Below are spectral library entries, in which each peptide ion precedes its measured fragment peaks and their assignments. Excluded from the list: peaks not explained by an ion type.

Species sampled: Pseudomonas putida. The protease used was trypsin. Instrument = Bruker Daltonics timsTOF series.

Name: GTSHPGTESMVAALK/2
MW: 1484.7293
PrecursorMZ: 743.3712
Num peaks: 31
260.1949 7 y2
331.2357 9 y3
355.1736 31 a4
365.1539 9 b4-H2O
383.1675 60 b4
402.2715 12 y4
480.2201 7 b5
493.2117 3 b10 2+
501.3424 3 y5
533.7335 6 b11-H2O 2+
542.7377 9 b11 2+
543.2862 3 y11-H2O 2+
552.2919 7 y11 2+
569.2493 4 b12-H2O 2+
578.2607 16 b12 2+
603.2422 5 int(PGTESM)
611.8071 3 y12-H2O 2+
612.3203 5 y12-NH3 2+
613.7728 7 b13 2+
620.2737 2 b7-H2O
620.8174 15 y12 2+
734.3618 36 p-H2O 2+
836.3490 5 b9-H2O
854.3599 14 b9
985.4034 19 b10
1006.5169 7 y10
1084.4677 4 b11
1103.5776 100 y11
1208.5389 4 b13-H2O
1226.5609 3 b13
1227.5608 4 b13 M+1
Confidence: very high, 99%

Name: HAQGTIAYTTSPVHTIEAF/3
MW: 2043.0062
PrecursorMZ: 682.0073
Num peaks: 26
237.1269 13 y2
340.1793 16 b7 2+
366.1608 16 y3
463.2295 7 b9-H2O 2+
463.7298 13 b9-NH3 2+
472.2311 13 b9 2+
477.2227 9 b5-H2O
495.2254 7 b5
513.7556 12 b10-H2O 2+
551.2796 16 y10 2+
557.2701 12 b11-H2O 2+
608.3164 7 b6
676.3434 17 p-NH3 3+
677.3606 7 int(PVHTIE)
679.3513 72 b7
814.4224 8 a8
830.9268 14 b16-H2O 2+
842.4144 35 b8
895.4478 8 b17-H2O 2+
904.4507 100 b17 2+
913.4699 24 y8
939.9669 39 b18 2+
940.4686 73 b18 2+ M+1
1000.5000 13 y9
1044.4967 6 b10
1101.5503 8 y10
Confidence: very high, 99%